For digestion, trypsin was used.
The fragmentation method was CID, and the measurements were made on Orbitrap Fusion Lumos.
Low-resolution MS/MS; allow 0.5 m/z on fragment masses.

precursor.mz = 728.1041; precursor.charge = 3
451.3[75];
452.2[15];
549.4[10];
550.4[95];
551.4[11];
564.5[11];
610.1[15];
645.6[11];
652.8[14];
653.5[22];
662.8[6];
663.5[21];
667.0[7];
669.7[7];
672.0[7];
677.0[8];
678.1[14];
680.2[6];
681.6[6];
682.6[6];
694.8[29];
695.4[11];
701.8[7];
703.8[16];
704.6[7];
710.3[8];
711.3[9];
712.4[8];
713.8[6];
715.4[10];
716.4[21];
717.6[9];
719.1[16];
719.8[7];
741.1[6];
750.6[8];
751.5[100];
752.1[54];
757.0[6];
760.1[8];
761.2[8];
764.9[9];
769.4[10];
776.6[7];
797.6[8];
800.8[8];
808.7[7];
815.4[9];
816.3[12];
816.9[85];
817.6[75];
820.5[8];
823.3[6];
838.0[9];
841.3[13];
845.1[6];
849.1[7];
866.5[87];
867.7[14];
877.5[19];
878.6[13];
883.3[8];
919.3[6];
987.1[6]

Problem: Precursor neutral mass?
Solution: The expression (m/z − 1.00728) × 3 evaluates to 2181.290 Da.

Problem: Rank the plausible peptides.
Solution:
* [TMTpro]-IYIGDDNPLTLIVK[TMTpro] (99%)

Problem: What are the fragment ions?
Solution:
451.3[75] y1;
452.2[15] y1 iso1;
549.4[10] ?;
550.4[95] y2;
551.4[11] y2 iso1;
564.5[11] ?;
610.1[15] ?;
645.6[11] ?;
652.8[14] ?;
653.5[22] b9++;
662.8[6] ?;
663.5[21] y3;
667.0[7] ?;
669.7[7] ?;
672.0[7] ?;
677.0[8] ?;
678.1[14] ?;
680.2[6] ?;
681.6[6] ?;
682.6[6] ?;
694.8[29] ?;
695.4[11] ?;
701.8[7] ?;
703.8[16] b10++;
704.6[7] ?;
710.3[8] ?;
711.3[9] ?;
712.4[8] ?;
713.8[6] ?;
715.4[10] ?;
716.4[21] y10++;
717.6[9] ?;
719.1[16] ?;
719.8[7] ?;
741.1[6] ?;
750.6[8] ?;
751.5[100] b4;
752.1[54] ?;
757.0[6] ?;
760.1[8] ?;
761.2[8] ?;
764.9[9] ?;
769.4[10] ?;
776.6[7] y4;
797.6[8] ?;
800.8[8] ?;
808.7[7] ?;
815.4[9] ?;
816.3[12] ?;
816.9[85] b12++;
817.6[75] ?;
820.5[8] ?;
823.3[6] ?;
838.0[9] ?;
841.3[13] ?;
845.1[6] ?;
849.1[7] ?;
866.5[87] b5 or b13++;
867.7[14] ?;
877.5[19] y5;
878.6[13] y5 iso1;
883.3[8] y13++;
919.3[6] ?;
987.1[6] ?

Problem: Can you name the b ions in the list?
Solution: b4, b9, b10 and b12.

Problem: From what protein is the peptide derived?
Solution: Integrin alpha-V (ITGAV, P06756), residues 647 to 660.